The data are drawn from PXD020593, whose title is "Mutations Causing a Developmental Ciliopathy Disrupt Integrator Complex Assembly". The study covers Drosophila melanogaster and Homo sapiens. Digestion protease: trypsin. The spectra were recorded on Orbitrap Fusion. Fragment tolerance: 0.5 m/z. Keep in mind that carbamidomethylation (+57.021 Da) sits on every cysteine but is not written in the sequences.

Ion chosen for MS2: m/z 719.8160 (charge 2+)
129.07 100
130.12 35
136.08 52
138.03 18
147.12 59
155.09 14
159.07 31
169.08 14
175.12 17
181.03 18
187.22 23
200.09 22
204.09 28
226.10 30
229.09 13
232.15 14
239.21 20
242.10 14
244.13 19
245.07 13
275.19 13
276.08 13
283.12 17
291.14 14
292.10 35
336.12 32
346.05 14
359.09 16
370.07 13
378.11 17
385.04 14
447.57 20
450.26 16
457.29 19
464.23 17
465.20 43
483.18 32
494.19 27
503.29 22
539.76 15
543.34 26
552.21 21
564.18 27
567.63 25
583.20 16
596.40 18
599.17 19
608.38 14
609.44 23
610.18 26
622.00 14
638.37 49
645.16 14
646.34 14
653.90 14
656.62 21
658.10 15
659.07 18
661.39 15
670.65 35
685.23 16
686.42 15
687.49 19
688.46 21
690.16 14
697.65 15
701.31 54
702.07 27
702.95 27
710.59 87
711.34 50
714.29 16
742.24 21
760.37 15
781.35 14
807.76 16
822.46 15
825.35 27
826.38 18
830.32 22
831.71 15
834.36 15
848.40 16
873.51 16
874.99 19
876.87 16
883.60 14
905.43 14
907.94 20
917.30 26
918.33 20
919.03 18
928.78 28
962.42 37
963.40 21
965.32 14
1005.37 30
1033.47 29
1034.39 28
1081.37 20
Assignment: YGDWSEHVSSSGK (99%)
Chemical formula: C62H87N17O23 | Share of listed intensity explained: 26% | Cleavages seen: 10 of 12 | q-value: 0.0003 | Protein: WW domain-containing adapter protein with coiled-coil homolog (wcy, Q9VX88) | Taxon: Drosophila melanogaster | Neutral mass: 1437.617 Da
Assigned peaks:
y1-H2O 129.07
y1 147.12
W immonium 159.07
y2 204.09
y3 291.14
b3 336.12
y4 378.11
y5 465.20
a4 494.19
y6 564.18
y12^2 638.37
y7 701.31
prec-H2O^2 710.59
y8 830.32